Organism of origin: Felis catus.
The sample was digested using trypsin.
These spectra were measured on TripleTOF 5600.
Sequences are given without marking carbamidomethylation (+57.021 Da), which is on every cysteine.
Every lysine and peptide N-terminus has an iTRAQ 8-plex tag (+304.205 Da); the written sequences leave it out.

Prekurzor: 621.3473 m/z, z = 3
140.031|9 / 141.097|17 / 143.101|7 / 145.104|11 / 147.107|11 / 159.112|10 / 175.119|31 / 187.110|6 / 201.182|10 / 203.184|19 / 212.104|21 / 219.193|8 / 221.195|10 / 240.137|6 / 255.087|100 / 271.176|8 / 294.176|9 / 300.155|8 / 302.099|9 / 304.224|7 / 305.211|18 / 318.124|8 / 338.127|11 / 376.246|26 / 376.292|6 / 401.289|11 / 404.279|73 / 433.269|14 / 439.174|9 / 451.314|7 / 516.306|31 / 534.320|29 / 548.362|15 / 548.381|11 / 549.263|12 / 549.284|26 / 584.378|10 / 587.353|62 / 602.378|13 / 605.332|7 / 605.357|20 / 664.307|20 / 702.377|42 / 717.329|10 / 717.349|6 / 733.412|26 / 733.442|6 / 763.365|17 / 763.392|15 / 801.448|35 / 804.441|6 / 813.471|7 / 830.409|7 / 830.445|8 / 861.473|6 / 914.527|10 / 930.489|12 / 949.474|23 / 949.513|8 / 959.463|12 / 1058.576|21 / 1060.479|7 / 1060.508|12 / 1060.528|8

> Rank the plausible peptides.
  AGTAQAGSLVDGELLR (prob. 99%)

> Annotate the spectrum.
175.119: y1, 271.176: y2-NH3, 294.176: y5²⁺, 300.155: internal GEL, 302.099: internal DGE, 305.211: tag ion, 376.246: b1, 401.289: y3, 433.269: b2, 516.306: b3-H2O, 534.320: b3, 587.353: y5, 605.357: b4, 702.377: y6, 733.412: b5, 801.448: y7, 804.441: b6, 861.473: b7, 914.527: y8, 930.489: b8-H2O, 1058.576: y10
Another precursor seems to contribute: VPTPNVSVVDLTCR, charge 3, m/z 621.01; its peaks: 549.284: y4, 602.378: b3, 664.307: y5, 813.471: b5, 949.474: y8